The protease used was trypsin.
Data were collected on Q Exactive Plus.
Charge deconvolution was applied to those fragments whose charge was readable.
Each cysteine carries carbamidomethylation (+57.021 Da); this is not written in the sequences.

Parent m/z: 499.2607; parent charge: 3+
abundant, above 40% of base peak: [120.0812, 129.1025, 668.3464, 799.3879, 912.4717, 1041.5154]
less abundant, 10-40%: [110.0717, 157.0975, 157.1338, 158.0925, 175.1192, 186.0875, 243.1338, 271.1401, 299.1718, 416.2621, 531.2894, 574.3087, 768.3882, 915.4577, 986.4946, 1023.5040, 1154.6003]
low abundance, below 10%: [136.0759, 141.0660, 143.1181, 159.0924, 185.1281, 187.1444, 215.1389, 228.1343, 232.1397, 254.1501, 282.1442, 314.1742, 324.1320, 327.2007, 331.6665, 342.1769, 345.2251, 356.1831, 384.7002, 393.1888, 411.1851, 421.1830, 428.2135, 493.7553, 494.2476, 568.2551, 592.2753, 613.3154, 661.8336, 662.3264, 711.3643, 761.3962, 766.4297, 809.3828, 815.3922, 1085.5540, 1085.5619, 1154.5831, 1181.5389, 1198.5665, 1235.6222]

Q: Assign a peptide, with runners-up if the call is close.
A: GVNAIELMHDAIGR
How sure: 99%

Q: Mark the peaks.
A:
* 110.07 = imm H
* 129.10 = a2
* 157.10 = b2
* 157.13 = AI-CO internal
* 158.09 = y1-NH3
* 175.12 = y1
* 185.13 = AI internal
* 186.09 = NA internal
* 215.14 = IE-CO internal
* 232.14 = y2
* 243.13 = IE internal
* 271.14 = b3
* 299.17 = NAI internal
* 324.13 = HDA internal
* 342.18 = b4
* 345.23 = y3
* 416.26 = y4
* 428.21 = NAIE internal
* 531.29 = y5
* 613.32 = y11^2+
* 661.83 = y12-NH3^2+
* 668.35 = y6
* 711.36 = y13-NH3^2+
* 799.39 = y7
* 912.47 = y8
* 1023.50 = y9-H2O
* 1041.52 = y9
* 1154.60 = y10

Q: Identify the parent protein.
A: Acetylornithine deacetylase (argE, A0ABD0BNF1), residues 202 to 215.

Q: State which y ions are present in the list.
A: y1, y2, y3, y4, y5, y6, y7, y8, y9, y10 and y11.